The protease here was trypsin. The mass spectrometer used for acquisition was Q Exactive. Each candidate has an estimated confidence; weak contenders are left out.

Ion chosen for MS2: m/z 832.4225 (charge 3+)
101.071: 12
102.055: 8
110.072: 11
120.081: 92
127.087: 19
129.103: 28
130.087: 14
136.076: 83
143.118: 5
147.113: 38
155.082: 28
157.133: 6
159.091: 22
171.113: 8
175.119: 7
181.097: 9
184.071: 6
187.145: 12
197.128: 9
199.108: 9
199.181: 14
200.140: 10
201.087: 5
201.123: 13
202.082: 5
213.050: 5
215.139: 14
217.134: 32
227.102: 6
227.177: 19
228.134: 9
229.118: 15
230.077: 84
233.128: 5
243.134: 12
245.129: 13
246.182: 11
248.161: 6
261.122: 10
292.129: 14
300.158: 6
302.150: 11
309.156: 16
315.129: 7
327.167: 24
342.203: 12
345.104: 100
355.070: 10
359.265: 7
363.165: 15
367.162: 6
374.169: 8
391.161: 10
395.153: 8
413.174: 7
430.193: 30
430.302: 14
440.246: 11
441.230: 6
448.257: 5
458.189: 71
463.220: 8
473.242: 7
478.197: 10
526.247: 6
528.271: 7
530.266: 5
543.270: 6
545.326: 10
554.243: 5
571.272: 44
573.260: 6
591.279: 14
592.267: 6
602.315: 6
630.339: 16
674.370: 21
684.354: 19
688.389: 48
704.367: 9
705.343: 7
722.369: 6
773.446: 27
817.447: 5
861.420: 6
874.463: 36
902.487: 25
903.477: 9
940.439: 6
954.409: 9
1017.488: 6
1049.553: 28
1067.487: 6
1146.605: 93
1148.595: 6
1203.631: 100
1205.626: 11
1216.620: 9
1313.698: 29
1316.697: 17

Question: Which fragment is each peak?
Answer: 147.113 = y1 +K | 246.182 = y2 +V | 359.265 = y3 +L | 430.302 = y4 +A | 545.326 = y5 +D | 674.370 = y6 +E | 773.446 = y7 +V | 902.487 = y8 +E | 1049.553 = y9 +F | 1146.605 = y10 +P | 1203.631 = y11 +G | 602.315 = y11++ | 1316.697 = y12 +I | 230.077 = b2 +ND | 345.104 = b3 +D | 458.189 = b4 +I | 571.272 = b5 +I | 684.354 = b6 +I | 129.103 = y1-H2O | 130.087 = y1-NH3 | 213.050 = b2-NH3 | 554.243 = b5-NH3 | 202.082 = a2 | 430.193 = a4 | 127.087 = int GP-CO | 143.118 = int IG-CO | 155.082 = int GP | 171.113 = int IG | 187.145 = int TI-CO | 197.128 = int TI-H2O | 199.181 = int II-CO | 201.123 = int IS | 215.139 = int TI | 217.134 = int PF-CO | 227.177 = int II | 229.118 = int DI | 245.129 = int PF | 300.158 = int DAL | 302.150 = int GPF | 342.203 = int DII | 374.169 = int PFE | 473.242 = int PFEV | 102.055 = imm(E) | 120.081 = imm(F) | 136.076 = imm(Y)

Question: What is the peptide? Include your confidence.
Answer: NDDIIISSGYTIGPFEVEDALVK (0.99)

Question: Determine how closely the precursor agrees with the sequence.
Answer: Theoretical m/z 832.4232; mass error -0.9 ppm.